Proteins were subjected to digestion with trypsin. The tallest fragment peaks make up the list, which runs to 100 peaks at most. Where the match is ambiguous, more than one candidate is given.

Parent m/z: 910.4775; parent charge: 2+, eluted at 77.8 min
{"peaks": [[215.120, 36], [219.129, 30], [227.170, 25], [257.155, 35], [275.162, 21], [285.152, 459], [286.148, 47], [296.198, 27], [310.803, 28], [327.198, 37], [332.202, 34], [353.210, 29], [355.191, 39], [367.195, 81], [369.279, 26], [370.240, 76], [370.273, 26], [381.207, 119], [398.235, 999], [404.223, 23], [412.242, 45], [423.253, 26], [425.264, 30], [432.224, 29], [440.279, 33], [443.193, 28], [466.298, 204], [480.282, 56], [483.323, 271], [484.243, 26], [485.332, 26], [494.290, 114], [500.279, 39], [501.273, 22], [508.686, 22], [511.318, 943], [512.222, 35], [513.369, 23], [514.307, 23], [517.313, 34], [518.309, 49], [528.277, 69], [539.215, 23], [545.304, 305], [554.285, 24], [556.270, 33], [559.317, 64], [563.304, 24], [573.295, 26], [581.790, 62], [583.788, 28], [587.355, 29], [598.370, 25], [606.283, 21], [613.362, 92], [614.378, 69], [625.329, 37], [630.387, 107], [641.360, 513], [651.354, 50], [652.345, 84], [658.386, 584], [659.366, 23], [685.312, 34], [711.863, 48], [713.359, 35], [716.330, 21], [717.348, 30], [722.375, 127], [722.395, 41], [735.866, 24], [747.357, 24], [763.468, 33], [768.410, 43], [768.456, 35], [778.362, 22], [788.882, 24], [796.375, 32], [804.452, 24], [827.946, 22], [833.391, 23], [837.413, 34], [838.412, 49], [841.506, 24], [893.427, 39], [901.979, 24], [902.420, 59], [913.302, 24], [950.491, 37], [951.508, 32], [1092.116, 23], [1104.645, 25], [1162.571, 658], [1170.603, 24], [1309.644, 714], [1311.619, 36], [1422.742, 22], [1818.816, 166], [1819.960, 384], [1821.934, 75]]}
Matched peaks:
mz,ion
398.235,b4
511.318,b5
1309.644,y12
1162.571,y11
658.386,b6
641.360,b6-NH3
285.152,b3
1819.960,prec
722.375,y7
381.207,b4-NH3
494.290,b5-NH3
367.195,y3
581.790,y11²⁺
480.282,y4
651.354,y6
711.863,y13²⁺
768.410,y14²⁺
950.491,y9
837.413,y8
901.979,prec-NH3²⁺
1422.742,y13
Peptide matches:
  ANVLIFPDLDAGNIGYK, very strong
Mods: none
Elemental formula: C84H130N20O25
Calculated mass: 1818.9516 Da
Error: -6.1 ppm
Explained intensity: 63%
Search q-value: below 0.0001
Residues whose order the peaks leave open: A1-V3, P7-D8, G12-N13, G15-K17